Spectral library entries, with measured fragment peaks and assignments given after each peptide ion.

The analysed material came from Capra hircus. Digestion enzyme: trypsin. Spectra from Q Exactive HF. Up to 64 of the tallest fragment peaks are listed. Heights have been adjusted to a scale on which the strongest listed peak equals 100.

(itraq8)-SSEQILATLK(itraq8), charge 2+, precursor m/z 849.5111
101.071 : 5 (Imm-Q)
103.089 : 4
110.072 : 6
129.102 : 4
136.076 : 4
139.087 : 12
141.092 : 17
141.105 : 5
143.107 : 7
145.101 : 14
147.109 : 29
149.116 : 11
157.097 : 7
159.104 : 10
163.111 : 7
165.117 : 6
175.120 : 4
190.153 : 4
201.182 : 47
203.183 : 52
205.190 : 28
219.193 : 23
221.194 : 26
223.200 : 14
227.426 : 4
231.126 : 3
233.132 : 4
242.150 : 3 (int(QI))
251.142 : 3
268.166 : 6
286.177 : 3
305.207 : 16
345.141 : 6
362.225 : 6
364.242 : 4 (a1)
374.229 : 20
392.241 : 35 (b1)
425.235 : 6
432.174 : 5
451.315 : 40 (y1)
461.262 : 7 (b2-H2O)
479.272 : 9 (b2)
564.393 : 15 (y2)
580.319 : 10 (a3)
590.301 : 5 (b3-H2O)
608.315 : 35 (b3)
625.342 : 10
665.444 : 14 (y3)
708.377 : 19 (a4)
718.354 : 8 (b4-H2O)
735.377 : 4
736.365 : 100 (b4)
821.466 : 20
831.458 : 5
934.546 : 6 (a6)
962.535 : 35 (b6)
1015.562 : 3 (b7-H2O)
1033.574 : 23 (b7)
1116.615 : 18 (b8-H2O)
1134.623 : 6 (b8)
1229.690 : 4 (b9-H2O)
1375.804 : 4
1393.818 : 20
1533.904 : 4
Assignment confidence: 99%